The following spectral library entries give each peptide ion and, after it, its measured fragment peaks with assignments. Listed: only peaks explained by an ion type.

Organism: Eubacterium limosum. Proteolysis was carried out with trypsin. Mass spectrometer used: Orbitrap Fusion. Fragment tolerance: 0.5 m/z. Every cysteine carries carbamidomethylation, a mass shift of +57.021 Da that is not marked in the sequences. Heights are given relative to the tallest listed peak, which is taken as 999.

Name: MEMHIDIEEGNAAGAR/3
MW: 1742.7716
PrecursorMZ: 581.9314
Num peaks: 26
303.17 281 y3
373.34 83 y8^2
374.25 656 y4
375.29 116 y4 M+1
445.32 190 y5
500.42 383 b8^2
555.93 455 b9-18^2
559.43 169 y6
560.44 83 y6 M+1
564.72 284 b9^2
576.26 245 precursor-18^3
593.57 160 b10^2
599.39 123 y7-17 or y12-18^2
616.36 307 y7
617.37 83 y7 M+1
642.30 76 b5
650.50 342 b11^2
685.99 999 b12^2
721.48 402 b13^2
728.35 66 y8-17
745.52 197 y8
746.51 46 y8 M+1
807.13 60 y15^2
870.48 92 b7
999.51 165 b8
1000.49 77 b8 M+1
Assignment confidence: near certain

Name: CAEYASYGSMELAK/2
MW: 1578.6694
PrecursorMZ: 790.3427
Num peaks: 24
361.02 278 b3
460.33 192 y4
524.15 182 b4
675.22 98 y12^2
678.39 144 y6
735.37 891 y7
736.27 342 y7 M+1
781.54 676 precursor-18^2
827.26 236 b7-18
828.19 116 b7-18 M+1
845.19 173 b7
898.43 528 y8
899.41 166 y8 M+1
902.26 108 b8
985.37 999 y9
986.50 542 y9 M+1
1056.43 641 y10
1057.36 352 y10 M+1
1219.50 520 y11
1220.46 325 y11 M+1
1249.40 112 b11
1348.49 191 y12
1349.51 114 y12 M+1
1433.49 97 b13
Assignment confidence: near certain

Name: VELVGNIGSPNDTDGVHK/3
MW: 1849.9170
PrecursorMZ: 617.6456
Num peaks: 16
201.15 31 a2
229.23 88 b2
342.25 96 b3
441.32 49 b4
442.12 19 b4 M+1
491.78 49 y9^2
535.51 31 y10^2
564.04 173 y11^2
677.50 42 y13^2
705.86 282 y14^2
706.53 347 b14^2
725.48 21 b7
755.65 272 y15^2
812.14 999 y16^2
876.48 51 y17^2
982.58 22 y9
Assignment confidence: near certain